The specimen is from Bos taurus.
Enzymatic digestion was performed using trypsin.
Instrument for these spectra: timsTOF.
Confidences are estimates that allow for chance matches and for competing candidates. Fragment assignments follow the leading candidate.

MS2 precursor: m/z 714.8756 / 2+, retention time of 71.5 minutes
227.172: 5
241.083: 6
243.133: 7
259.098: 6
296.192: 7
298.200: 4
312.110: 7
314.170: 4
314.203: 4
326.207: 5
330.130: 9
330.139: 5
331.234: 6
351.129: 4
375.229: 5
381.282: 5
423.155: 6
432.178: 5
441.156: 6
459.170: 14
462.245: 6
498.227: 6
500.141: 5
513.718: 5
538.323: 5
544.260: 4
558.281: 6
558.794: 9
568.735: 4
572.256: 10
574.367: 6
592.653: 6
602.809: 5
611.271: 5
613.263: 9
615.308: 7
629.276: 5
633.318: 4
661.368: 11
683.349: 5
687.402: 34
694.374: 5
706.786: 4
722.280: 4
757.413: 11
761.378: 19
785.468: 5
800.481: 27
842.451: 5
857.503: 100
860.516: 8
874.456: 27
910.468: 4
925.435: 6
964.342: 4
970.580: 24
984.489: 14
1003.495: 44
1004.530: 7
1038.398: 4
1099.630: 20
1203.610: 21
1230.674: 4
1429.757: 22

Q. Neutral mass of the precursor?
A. 1427.737 Da, calculated as (m/z − 1.00728) × 2.

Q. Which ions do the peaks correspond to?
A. 331.23 -> y3, 687.40 -> y6, 800.48 -> y7, 857.50 -> y8, 970.58 -> y9, 1099.63 -> y10, 330.13 -> b3, 459.17 -> b4, 572.26 -> b5, 629.28 -> b6, 314.20 -> y3-NH3, 441.16 -> b4-H2O, 611.27 -> b6-H2O, 544.26 -> a5, 314.17 -> internal-LEA

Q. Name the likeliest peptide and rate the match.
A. EAEELGLNLEALK (0.99)
Apparently also in the isolation window: LLSLELQEELSR (2+, m/z 715.40): 227.17 -> b2, 633.32 -> y5, 761.38 -> y6, 874.46 -> y7, 1203.61 -> y10